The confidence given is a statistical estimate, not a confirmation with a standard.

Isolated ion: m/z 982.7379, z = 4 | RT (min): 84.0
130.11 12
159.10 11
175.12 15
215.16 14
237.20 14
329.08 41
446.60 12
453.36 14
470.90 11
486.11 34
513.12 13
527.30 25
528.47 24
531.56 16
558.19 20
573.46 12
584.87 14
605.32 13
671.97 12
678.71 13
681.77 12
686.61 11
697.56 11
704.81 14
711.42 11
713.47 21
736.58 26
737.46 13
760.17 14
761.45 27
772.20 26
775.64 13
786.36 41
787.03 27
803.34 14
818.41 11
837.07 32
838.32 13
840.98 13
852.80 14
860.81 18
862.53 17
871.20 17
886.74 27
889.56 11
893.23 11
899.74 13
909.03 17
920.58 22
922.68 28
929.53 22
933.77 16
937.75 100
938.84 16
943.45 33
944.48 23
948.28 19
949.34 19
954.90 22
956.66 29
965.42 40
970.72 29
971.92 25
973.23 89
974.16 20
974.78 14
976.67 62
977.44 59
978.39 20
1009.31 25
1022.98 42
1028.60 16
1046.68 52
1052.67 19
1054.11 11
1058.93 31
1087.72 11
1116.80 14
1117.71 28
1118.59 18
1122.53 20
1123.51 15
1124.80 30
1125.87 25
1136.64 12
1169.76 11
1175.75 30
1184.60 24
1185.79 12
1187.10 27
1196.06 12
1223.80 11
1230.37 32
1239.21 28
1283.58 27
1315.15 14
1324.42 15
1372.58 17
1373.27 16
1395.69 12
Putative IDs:
* FHNELEDWLVSGEEQAVATTTVAARPAPEHDPAIAR - 90%
Mods: none | Elemental formula: C172H263N49O57 | Precursor error: +1.0 ppm | Explained intensity: 18% | Residues the ladder does not order: F1-L9, S11-A16, T19-V22, A23-D31, P32-A35
Ions assigned:
- y18++, 937.75
- y19++, 973.23
- y20++, 1022.98
- b10, 1283.58
- y7-H2O, 761.45
- y14++, 736.58
- y5, 527.30
- b9, 1184.60
- y1, 175.12
- b9 13C, 1185.79
- immonium W, 159.10

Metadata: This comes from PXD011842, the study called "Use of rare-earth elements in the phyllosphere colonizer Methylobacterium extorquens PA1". The sample analysed here came from Methylorubrum extorquens PA1. Experimental condition: strain: PA1; material: bacterial cells; setting: in planta (Arabidopsis thaliana phyllosphere). The protease used was trypsin. Note that the data were acquired on Orbitrap Fusion with HCD fragmentation. Fragments were measured at unit resolution, so match them within 0.5 m/z.